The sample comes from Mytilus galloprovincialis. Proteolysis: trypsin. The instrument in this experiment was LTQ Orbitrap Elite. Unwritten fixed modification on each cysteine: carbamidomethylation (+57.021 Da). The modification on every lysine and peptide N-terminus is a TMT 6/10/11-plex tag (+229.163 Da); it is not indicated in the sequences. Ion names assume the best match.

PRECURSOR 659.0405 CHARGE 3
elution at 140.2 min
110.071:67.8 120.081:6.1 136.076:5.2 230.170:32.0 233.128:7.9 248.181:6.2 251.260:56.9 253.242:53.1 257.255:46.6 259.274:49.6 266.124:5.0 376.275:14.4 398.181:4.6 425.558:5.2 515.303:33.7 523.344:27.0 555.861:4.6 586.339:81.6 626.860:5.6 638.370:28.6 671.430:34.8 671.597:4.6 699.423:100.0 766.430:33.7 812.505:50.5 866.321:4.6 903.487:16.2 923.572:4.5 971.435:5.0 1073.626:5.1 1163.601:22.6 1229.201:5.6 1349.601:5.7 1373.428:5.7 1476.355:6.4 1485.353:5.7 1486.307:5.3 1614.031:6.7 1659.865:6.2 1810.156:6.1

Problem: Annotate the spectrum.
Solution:
* 376.28 = y1+ +K
* 523.34 = y2+ +F
* 638.37 = y3+ +D
* 766.43 = y4+ +Q
* 903.49 = y5+ +H
* 1163.60 = y7+ +PY
* 515.30 = b3+ +LGD
* 586.34 = b4+ +A
* 699.42 = b5+ +I
* 812.51 = b6+ +I
* 671.43 = a5+
* 266.12 = int(HQ)
* 398.18 = int(PYH)
* 110.07 = H immonium
* 120.08 = F immonium
* 136.08 = Y immonium
* 230.17 = intact tag

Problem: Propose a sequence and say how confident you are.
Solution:
* LGDAIIPYHQDFK (prob. 0.99)

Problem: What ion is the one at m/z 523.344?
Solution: m/z 523.344 represents y2+, namely the last 2 residues (FK), charge 1+.

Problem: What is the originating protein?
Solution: Dynein heavy chain, axonemal (MGAL_10B022464, A0A8B6CV28), residues 454 to 466.

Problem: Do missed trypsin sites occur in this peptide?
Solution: None.